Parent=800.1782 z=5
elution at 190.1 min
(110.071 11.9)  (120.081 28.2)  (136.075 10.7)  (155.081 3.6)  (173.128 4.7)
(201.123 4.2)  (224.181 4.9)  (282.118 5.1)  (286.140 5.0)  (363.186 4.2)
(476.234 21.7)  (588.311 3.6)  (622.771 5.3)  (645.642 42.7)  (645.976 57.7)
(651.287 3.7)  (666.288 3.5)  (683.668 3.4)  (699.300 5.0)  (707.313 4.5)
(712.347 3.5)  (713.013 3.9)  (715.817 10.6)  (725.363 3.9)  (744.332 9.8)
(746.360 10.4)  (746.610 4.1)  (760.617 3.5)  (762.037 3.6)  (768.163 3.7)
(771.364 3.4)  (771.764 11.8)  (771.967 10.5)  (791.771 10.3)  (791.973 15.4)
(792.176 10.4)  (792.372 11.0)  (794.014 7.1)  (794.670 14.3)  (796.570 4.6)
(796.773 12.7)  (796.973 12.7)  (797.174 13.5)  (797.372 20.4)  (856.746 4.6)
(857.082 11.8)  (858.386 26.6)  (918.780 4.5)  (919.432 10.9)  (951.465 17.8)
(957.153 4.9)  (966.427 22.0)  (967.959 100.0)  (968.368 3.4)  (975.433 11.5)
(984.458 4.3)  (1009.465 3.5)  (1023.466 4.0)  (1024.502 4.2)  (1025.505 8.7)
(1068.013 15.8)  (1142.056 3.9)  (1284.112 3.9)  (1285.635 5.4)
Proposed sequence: [+43.0058]-THSDSKPYGPMSVGLDFSLPGMEHVYGIPEHADNLR [0.90]
Elemental formula: C175H262N48O56S2; Calculated monoisotopic mass: 3995.8571 Da; Intensity explained: 75%; Backbone bonds with an ion: 15 of 35; Protein: Neutral alpha-glucosidase AB (GANAB, Q14697); Protein positions: 232-267; Neutral mass: 3995.855 Da; Stretches of unproven order: S3-K6, P7-M11, L15-D16, G21-I28, P29-E30, A32-R36
Peak assignments:
  110.071 immonium H
  120.081 immonium F
  136.075 immonium Y
  155.081 int GP
  173.128 int SL-CO
  201.123 int SL
  282.118 b2
  286.140 y5-NH3++
  363.186 y6++
  476.234 y8++
  588.311 y5
  622.771 b11++
  645.642 y17+++
  645.976 y17+++ M+1
  651.287 int PGMEHV
  666.288 b12++
  699.300 b6
  707.313 b13-NH3++
  712.347 y19+++
  715.817 b13++
  725.363 y6
  744.332 b14++
  771.364 y35^5
  796.570 precursor-H2O^5
  796.773 precursor-NH3^5
  796.973 precursor-NH3^5 M+1
  797.174 precursor-NH3^5 M+2
  797.372 precursor-NH3^5 M+3
  858.386 b16++
  919.432 y16++
  951.465 y8
  966.427 b18-H2O++
  967.959 y17++
  975.433 b18++
  1023.466 b19-NH3++
  1024.502 y18++
  1068.013 y19++
  1284.112 y23++

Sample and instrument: Sample organism: Homo sapiens. The sample: material: cells; strain: 143B.TK- and its rho0 derivative (mixed); method: SILAC labelling, Q Exactive; silac mix: rho0 cells versus parental 143B.TK- cells; fraction: pH 4. The peptides come from proteins digested with trypsin. Spectra were acquired by HCD fragmentation.